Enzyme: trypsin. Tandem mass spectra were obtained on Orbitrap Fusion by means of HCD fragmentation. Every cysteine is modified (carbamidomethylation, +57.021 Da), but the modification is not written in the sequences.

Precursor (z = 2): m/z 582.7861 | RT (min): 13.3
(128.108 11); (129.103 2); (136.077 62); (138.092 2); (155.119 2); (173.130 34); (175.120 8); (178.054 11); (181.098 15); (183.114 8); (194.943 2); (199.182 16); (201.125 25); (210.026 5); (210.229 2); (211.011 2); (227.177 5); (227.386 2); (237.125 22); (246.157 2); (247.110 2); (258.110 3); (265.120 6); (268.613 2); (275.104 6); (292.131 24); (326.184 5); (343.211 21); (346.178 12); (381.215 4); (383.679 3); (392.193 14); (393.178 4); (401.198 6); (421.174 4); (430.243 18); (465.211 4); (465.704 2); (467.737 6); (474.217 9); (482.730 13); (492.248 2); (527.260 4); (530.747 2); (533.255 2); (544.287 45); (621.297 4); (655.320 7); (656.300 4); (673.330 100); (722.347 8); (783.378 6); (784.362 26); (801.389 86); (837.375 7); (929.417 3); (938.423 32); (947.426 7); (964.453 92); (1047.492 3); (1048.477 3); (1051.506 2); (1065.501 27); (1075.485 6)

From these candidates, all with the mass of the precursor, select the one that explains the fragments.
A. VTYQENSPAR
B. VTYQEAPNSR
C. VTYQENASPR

A = VTYQENSPAR.

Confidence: 0.99
Ions assigned:
673.330  y6
964.453  y8
801.389  y7
136.077  imm(Y)
544.287  y5
173.130  a2
1065.501  y9
784.362  y7-NH3
201.125  b2
292.131  int. YQ
237.125  int. TY-CO
343.211  y3
430.243  y4
392.193  y7-H2O 2+
482.730  y8 2+
346.178  b3-H2O
474.217  y8-NH3 2+
175.120  y1
183.114  b2-H2O
655.320  y6-H2O
947.426  y8-NH3
265.120  int. TY
783.378  y7-H2O
401.198  y7 2+
326.184  y3-NH3
527.260  y5-NH3
656.300  y6-NH3
421.174  int. YQE
393.178  int. TYQ
621.297  b5
258.110  int. QE
1048.477  y9-NH3
1047.492  y9-H2O
247.110  int. TY-H2O
246.157  y2
492.248  b4
533.255  y9 2+